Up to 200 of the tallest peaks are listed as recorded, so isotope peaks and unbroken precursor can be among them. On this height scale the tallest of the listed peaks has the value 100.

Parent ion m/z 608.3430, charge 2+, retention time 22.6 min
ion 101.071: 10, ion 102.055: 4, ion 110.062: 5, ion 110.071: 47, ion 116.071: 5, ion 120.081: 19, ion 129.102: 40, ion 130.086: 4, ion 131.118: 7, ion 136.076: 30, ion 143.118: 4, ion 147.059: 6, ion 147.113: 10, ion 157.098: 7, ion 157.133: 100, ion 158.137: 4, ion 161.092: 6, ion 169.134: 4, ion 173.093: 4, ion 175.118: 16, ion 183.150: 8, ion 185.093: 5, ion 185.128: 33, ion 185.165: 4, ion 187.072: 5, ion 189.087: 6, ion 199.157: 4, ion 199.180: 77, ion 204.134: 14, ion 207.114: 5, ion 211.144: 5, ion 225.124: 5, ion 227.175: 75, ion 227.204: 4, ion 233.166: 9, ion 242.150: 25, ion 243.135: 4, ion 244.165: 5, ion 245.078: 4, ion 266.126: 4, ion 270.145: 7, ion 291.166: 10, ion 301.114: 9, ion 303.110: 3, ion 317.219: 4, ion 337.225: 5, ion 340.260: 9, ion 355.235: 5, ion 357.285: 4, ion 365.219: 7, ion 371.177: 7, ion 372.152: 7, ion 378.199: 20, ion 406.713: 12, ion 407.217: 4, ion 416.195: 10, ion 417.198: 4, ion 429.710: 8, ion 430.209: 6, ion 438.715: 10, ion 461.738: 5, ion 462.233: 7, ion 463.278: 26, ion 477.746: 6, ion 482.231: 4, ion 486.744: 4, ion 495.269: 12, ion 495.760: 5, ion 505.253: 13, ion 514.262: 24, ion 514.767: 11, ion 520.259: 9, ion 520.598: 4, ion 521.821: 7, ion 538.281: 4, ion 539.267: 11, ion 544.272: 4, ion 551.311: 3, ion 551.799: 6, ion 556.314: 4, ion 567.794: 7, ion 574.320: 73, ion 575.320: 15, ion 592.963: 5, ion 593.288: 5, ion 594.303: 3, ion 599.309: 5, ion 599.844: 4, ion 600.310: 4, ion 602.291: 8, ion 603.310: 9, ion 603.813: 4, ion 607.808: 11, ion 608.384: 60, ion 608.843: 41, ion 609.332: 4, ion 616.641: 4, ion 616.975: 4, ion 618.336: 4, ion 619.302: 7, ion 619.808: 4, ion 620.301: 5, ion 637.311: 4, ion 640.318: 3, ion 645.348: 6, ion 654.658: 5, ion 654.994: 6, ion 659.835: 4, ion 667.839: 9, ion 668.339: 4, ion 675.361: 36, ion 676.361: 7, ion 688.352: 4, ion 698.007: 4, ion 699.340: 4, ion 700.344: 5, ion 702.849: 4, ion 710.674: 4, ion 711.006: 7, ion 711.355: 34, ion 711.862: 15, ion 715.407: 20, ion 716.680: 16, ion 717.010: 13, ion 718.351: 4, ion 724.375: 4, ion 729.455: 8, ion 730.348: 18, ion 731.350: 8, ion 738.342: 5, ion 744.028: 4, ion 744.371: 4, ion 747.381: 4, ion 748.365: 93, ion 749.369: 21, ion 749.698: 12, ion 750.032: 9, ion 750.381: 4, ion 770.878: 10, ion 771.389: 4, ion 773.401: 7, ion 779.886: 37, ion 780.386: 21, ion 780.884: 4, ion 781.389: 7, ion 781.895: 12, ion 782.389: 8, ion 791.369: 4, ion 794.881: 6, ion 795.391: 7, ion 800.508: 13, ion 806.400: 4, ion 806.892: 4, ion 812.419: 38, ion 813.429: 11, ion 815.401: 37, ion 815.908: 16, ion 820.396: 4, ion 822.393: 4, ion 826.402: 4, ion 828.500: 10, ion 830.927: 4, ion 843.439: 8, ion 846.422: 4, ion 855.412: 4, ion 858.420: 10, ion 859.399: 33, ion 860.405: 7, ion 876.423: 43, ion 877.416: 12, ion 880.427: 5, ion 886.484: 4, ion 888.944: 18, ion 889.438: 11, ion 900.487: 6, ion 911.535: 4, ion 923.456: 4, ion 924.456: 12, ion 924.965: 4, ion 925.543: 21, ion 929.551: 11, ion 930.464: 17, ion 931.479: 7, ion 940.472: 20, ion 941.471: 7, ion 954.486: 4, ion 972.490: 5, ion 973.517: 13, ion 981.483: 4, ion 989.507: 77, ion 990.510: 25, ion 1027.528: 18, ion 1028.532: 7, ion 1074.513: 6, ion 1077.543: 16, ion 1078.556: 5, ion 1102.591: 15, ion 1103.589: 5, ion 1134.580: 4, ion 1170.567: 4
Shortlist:
#1 ILLQC[Propionamide]PVSSGK (75%)
Precursor neutral mass: 1214.671 Da
Explained peaks: 101.071 imm. Q, 129.102 y1-H2O, 130.086 y1-NH3, 147.113 y1, 199.180 a2, 204.134 y2, 227.175 b2, 291.166 y3, 340.260 b3, 355.235 internal LLQ, 371.177 internal C[Propionamide]PV, 378.199 y4, 416.195 internal LQC[Propionamide], 417.198 internal LQC[Propionamide] 13C, 429.710 y8-H2O++, 430.209 y8-H2O++ 13C, 438.715 y8++, 486.744 y9-NH3++, 551.799 y10++, 556.314 y6-H2O, 574.320 y6, 575.320 y6 13C, 730.348 y7-H2O, 731.350 y7-H2O 13C, 748.365 y7, 749.369 y7 13C, 858.420 y8-H2O, 859.399 y8-NH3, 860.405 y8-NH3 13C, 876.423 y8, 972.490 y9-NH3, 989.507 y9, 990.510 y9 13C, 1102.591 y10, 1103.589 y10 13C

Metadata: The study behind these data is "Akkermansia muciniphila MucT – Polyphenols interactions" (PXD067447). The biological material was derived from Akkermansia muciniphila ATCC BAA-835. Sample details: strain: MucT (ATCC BAA-835); material: cells; medium: basal medium; treatment: vehicle control; time: 21 h. Proteins were subjected to digestion with trypsin. The spectra come from Orbitrap Exploris 480, and fragmentation was by HCD.